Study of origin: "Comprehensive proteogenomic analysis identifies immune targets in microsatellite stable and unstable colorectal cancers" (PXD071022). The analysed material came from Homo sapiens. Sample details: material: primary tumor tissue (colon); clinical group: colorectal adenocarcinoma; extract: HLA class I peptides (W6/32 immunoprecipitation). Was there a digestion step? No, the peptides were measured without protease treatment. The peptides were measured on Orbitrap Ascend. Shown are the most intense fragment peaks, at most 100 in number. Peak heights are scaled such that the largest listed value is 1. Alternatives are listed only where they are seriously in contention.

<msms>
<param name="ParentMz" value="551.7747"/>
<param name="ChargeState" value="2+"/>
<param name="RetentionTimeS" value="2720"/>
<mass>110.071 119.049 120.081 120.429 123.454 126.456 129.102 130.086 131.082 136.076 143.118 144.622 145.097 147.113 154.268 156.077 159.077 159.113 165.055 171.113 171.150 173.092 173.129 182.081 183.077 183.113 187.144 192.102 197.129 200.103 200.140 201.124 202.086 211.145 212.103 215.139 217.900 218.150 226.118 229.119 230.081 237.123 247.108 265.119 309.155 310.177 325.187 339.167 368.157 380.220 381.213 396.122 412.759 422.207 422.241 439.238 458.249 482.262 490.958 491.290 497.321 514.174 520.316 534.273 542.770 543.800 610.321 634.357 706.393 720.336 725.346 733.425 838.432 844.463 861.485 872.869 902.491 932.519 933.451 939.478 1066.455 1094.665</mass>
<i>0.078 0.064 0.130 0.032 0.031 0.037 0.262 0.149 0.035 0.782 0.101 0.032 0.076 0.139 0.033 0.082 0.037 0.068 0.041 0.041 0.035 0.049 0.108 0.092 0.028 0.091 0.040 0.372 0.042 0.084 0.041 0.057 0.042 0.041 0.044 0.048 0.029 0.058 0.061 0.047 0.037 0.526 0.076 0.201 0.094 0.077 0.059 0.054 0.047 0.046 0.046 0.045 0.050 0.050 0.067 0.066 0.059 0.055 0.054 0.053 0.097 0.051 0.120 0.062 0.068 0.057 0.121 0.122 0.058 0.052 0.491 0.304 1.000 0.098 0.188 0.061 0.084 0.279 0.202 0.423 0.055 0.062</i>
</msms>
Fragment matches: 147.11 y1, 218.15 y2, 381.21 y3, 482.26 y4, 610.32 y5, 725.35 y6, 838.43 y7, 939.48 y8, 265.12 b2, 129.10 y1-H2O, 130.09 y1-NH3, 200.14 y2-H2O, 201.12 y2-NH3, 247.11 b2-H2O, 237.12 a2, 542.77 precursor-H2O 2+, 187.14 int. TL-CO, 197.13 int. TL-H2O, 215.14 int. TL, 229.12 int. LD, 136.08 immonium Y
Proposed peptides:
* YTLDQTYAK (0.99)
Modified residues: none; Intensity explained: 49%; Protein match: Cytochrome c oxidase subunit 1 (MT-CO1, P00395); Position in protein: 403-411; Species: Homo sapiens; Measured neutral mass: 1101.535 Da